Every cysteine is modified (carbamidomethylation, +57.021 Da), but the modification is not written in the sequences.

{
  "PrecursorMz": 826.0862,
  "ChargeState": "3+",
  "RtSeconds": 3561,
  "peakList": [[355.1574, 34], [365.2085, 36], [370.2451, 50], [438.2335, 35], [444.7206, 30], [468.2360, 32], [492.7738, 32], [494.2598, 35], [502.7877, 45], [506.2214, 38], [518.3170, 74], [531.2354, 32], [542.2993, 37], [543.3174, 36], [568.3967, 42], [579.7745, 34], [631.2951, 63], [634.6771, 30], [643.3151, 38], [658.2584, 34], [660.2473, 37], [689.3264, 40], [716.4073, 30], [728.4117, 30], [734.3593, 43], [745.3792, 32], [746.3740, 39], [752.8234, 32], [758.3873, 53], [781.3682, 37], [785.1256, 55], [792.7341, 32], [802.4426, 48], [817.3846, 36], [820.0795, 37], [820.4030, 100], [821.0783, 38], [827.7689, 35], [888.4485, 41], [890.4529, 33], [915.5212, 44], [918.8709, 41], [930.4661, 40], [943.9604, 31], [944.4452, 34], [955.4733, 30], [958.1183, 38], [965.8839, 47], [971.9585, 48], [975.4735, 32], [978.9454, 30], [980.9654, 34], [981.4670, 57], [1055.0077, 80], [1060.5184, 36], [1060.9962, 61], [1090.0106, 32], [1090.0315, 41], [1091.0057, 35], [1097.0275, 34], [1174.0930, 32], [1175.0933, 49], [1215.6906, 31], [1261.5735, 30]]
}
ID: KGIAFPTSISVNNCVCHFSPLK
Reliability: strong
Also possible: none found
Chemical formula: C110H174N30O31S2
Monoisotopic mass: 2475.2403 Da
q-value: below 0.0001
Protein's organism: Homo sapiens
Observed mass: 2475.237 Da
Peak annotations: 370.2451 is b4, 444.7206 is y7++, 492.7738 is b10-H2O++, 494.2598 is y8++, 631.2951 is y10++, 728.4117 is y6, 745.3792 is b14++, 781.3682 is y13++, 802.4426 is b8, 820.0795 is p-H2O+++, 820.4030 is p-NH3+++, 888.4485 is y7, 915.5212 is b9, 971.9585 is y17-NH3++, 1060.5184 is b19++, 1215.6906 is b12, 1261.5735 is y10

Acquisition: Sample origin: Homo sapiens. The sample: material: esophagogastric junction tissue. Protease used: trypsin. Acquired on autoflex.